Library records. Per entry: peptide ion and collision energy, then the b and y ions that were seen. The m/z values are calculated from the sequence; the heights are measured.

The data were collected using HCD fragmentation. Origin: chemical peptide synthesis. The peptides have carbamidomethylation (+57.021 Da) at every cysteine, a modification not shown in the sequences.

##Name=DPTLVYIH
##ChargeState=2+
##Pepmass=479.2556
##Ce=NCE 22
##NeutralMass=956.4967
Product m/z	Abund %	ion
156.077	21	y1
213.087	24	b2
269.161	11	y2
314.135	38	b3
322.692	11	y5^2
373.216	14	y6^2
421.742	39	y7^2
427.219	18	b4
432.224	32	y3
526.287	13	b5
531.293	100	y4
644.377	64	y5
689.350	4	b6
745.424	52	y6
802.435	6	b7
842.477	5	y7
$$$$

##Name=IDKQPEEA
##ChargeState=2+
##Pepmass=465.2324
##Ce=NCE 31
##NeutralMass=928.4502
Product m/z	Abund %	ion
219.098	11	y2
229.118	22	b2
445.193	100	y4
485.272	33	b4
701.346	25	y6
711.367	9	b6
816.373	52	y7
$$$$

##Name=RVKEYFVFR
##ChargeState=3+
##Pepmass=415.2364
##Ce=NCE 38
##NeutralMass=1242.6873
Product m/z	Abund %	ion
175.119	68	y1
192.640	1	b3^2
256.177	28	b2
257.161	16	b4^2
322.187	63	y2
338.692	4	b5^2
384.272	43	b3
421.256	100	y3
513.314	38	b4
568.324	90	y4
676.378	9	b5
731.388	25	y5
823.446	3	b6
860.430	4	y6
$$$$

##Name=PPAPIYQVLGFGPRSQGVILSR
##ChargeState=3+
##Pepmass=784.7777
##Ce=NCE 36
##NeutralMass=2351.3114
Product m/z	Abund %	ion
175.119	12	y1
195.113	18	b2
262.151	4	y2
266.150	26	b3
363.203	3	b4
375.235	3	y3
476.287	4	b5
488.319	1	y4
585.341	4	y11^2
639.350	2	b6
644.409	3	y6
658.875	2	y12^2
687.386	18	y13^2
743.928	24	y14^2
767.409	3	b7
772.468	3	y7
793.462	28	y15^2
857.492	34	y16^2
859.500	5	y8
866.477	4	b8
883.473	8	b17^2
933.007	5	b18^2
939.023	87	y17^2
989.549	3	b19^2
995.565	24	y18^2
1036.583	2	b10
1044.092	100	y19^2
1079.610	44	y20^2
1128.137	49	y21^2
$$$$

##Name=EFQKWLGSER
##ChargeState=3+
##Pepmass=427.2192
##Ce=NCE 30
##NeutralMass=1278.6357
Product m/z	Abund %	ion
175.119	12	y1
196.100	2	y3^2
304.162	5	y2
391.194	12	y3
438.240	5	y7^2
448.215	100	y4
561.299	20	y5
719.351	2	b5
747.378	13	y6
875.473	1	y7
$$$$

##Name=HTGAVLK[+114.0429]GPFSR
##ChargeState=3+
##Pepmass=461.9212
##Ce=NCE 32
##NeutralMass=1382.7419
Product m/z	Abund %	ion
175.119	6	y1
239.114	12	b2
253.640	7	y4^2
262.151	6	y2
282.150	4	y5^2
296.135	2	b3
367.172	15	b4
403.219	5	y6^2
409.219	10	y3
411.235	2	b7^2
459.761	2	y7^2
466.241	32	b5
506.272	33	y4
563.294	100	y5
579.325	19	b6
805.432	16	y6
821.463	1	b7
918.516	3	y7
$$$$

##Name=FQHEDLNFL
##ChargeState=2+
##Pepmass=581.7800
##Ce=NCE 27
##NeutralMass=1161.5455
Product m/z	Abund %	ion
132.102	19	y1
276.134	3	b2
279.170	49	y2
329.135	1	b5^2
385.677	3	b6^2
393.213	2	y3
413.193	7	b3
442.698	20	b7^2
516.233	19	b8^2
542.236	7	b4
657.263	15	b5
770.347	27	b6
884.390	100	b7
887.426	1	y7
1031.458	25	b8
$$$$

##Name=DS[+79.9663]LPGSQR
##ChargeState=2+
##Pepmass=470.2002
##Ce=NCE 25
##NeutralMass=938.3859
Product m/z	Abund %	ion
175.119	1	y1
272.646	21	y5^2
283.033	2	b2
329.188	1	y6^2
447.231	6	y4
544.284	100	y5
657.368	2	y6
$$$$

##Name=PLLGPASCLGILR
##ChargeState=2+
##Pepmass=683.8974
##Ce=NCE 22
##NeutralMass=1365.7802
Product m/z	Abund %	ion
175.119	4	y1
211.144	55	b2
288.203	9	y2
324.228	57	b3
381.250	50	b4
458.309	5	y4
478.302	2	b5
493.776	8	y9^2
522.287	11	y10^2
549.340	13	b6
571.393	3	y5
578.829	81	y11^2
635.371	13	y12^2
636.372	4	b7
731.423	8	y6
818.455	17	y7
909.486	4	b9
986.545	84	y9
1043.567	100	y10
1079.592	4	b11
1156.651	54	y11
1192.676	4	b12
$$$$

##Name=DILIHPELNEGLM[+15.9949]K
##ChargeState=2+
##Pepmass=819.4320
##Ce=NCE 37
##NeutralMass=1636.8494
Product m/z	Abund %	ion
147.113	13	y1
229.118	100	b2
294.148	17	y2
342.202	78	b3
407.232	3	y3
455.286	11	b4
464.254	10	y4
523.763	4	y9^2
592.345	18	b5
593.296	4	y5
707.339	5	y6
818.441	4	b7
820.423	6	y7
931.525	4	b8
949.466	4	y8
1045.568	6	b9
1046.519	28	y9
1174.610	3	b10
1183.578	5	y10
1231.632	13	b11
1344.716	5	b12
$$$$